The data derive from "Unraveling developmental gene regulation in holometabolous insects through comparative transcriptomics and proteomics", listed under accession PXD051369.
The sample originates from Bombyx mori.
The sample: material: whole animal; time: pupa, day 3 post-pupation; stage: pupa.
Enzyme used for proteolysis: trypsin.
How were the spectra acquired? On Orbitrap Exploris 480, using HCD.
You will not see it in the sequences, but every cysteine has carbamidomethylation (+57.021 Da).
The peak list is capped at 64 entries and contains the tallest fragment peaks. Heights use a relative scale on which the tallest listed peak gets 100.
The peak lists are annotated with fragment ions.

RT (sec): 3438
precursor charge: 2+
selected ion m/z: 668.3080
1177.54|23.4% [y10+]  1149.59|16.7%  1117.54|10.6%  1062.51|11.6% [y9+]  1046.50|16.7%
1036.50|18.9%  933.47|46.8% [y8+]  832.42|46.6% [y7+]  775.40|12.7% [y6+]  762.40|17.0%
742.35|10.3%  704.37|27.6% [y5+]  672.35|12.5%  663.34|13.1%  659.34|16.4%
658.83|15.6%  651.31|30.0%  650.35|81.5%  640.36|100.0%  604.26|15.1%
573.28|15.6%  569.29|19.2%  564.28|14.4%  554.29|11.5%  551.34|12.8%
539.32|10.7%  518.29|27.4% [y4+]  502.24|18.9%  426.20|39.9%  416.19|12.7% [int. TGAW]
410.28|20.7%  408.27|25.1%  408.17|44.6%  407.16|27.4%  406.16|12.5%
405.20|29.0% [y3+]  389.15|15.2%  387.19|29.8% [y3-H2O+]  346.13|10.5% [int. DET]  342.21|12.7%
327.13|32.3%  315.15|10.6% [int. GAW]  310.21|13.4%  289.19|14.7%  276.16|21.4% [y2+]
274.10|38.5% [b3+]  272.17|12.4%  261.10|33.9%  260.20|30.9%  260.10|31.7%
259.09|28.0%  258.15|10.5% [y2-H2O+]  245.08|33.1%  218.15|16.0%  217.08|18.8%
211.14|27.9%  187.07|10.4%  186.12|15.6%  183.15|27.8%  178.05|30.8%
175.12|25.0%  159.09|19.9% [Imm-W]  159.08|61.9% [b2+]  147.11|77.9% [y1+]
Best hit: SADETGAWIEEK
Assignment confidence: very strong
Molecular formula: C57H86N14O23 | Mass error: +1.8 ppm